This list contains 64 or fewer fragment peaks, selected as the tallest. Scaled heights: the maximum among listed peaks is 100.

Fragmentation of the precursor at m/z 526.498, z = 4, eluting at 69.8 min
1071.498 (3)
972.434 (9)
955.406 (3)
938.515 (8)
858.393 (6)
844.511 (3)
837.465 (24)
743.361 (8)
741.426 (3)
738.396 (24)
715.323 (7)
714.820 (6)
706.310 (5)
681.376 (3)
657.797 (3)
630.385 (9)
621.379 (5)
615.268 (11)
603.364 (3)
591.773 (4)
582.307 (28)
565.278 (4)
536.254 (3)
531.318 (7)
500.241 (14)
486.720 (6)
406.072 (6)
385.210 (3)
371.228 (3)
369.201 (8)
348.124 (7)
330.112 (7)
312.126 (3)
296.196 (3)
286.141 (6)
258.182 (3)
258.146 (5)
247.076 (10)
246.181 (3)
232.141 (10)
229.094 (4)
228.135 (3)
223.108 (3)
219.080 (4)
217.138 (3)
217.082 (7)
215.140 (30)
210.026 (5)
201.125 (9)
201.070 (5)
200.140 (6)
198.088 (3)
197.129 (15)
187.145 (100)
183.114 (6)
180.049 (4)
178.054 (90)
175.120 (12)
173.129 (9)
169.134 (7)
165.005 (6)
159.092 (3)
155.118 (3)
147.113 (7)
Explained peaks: 175.12 [y1], 187.15 [a2], 197.13 [b2-H2O], 200.14 [int IN-CO], 215.14 [b2], 217.08 [int DT], 219.08 [int MD-CO], 228.14 [int IN], 229.09 [int NN], 232.14 [y2], 247.08 [int MD], 330.11 [int MDT-H2O], 348.12 [int MDT], 369.20 [y3], 486.72 [y8++], 500.24 [y4], 536.25 [y9++], 591.77 [y10-H2O++], 615.27 [y5], 657.80 [y11++], 706.31 [y12-NH3++], 714.82 [y12++], 715.32 [y12++ isotope], 743.36 [y6], 858.39 [y7], 955.41 [y8-NH3], 972.43 [y8], 1071.50 [y9]
Interpretation: TLMDTINNT(+27.99)VNDKDMHGR 85%; else none of these 15%
Elemental formula: C84H139N27O32S2; Share of listed intensity explained: 50%; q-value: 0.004; Observed mass: 2101.963 Da

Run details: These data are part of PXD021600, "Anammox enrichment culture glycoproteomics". The study's record names Candidatus Kuenenia stuttgartensis and Candidatus Brocadia sapporoensis. Conditions of this sample: material: enrichment culture biomass. Digestion protease: trypsin. The fragmentation method was HCD, and the measurements were made on Q Exactive.